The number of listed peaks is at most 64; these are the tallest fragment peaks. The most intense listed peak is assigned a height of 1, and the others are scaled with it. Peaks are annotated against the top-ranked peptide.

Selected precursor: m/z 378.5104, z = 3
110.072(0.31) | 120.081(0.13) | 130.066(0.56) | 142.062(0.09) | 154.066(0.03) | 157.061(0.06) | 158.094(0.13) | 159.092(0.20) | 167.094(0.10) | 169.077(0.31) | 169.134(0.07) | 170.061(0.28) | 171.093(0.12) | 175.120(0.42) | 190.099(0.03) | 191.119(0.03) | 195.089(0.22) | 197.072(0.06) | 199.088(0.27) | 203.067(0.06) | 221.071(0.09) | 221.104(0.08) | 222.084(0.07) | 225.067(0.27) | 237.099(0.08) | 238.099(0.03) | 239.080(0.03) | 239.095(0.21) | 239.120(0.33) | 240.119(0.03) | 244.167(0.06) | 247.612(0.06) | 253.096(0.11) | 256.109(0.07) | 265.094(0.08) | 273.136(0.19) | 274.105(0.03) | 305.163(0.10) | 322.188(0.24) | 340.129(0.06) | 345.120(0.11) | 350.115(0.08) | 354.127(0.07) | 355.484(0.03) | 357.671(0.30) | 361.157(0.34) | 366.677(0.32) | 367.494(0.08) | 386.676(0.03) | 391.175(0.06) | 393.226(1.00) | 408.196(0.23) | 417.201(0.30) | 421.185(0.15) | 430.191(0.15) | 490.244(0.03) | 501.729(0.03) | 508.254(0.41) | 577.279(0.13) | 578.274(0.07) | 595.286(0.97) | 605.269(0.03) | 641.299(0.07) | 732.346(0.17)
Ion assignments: y1+ = 175.120 | y2+ = 322.188 | y3+ = 393.226 | y4+ = 508.254 | y5+ = 595.286 | y6+ = 732.346 | y6++ = 366.677 | y7++ = 417.201 | y1-NH3+ = 158.094 | y2-NH3+ = 305.163 | y4-H2O+ = 490.244 | y5-H2O+ = 577.279 | y6-H2O++ = 357.671 | y7-H2O++ = 408.196 | y8-NH3++ = 501.729 | a2+ = 273.136 | internal SD = 203.067 | internal SDA = 274.105 | internal HSD = 340.129 | Imm-H = 110.072 | Imm-F = 120.081 | Imm-W = 159.092
Ranked matches:
  NWTHSDAFR	almost certain
PTMs: none; Elemental formula: C50H68N16O15; Mass error: +3.8 ppm; Matched intensity: 53%; Cleavages seen: 7 of 8; Taxon: Homo sapiens; Neutral mass: 1132.509 Da; Residues whose order the peaks leave open: N1-W2

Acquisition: This one is from Homo sapiens. Proteins were proteolysed with trypsin. Method used for fragmentation: HCD.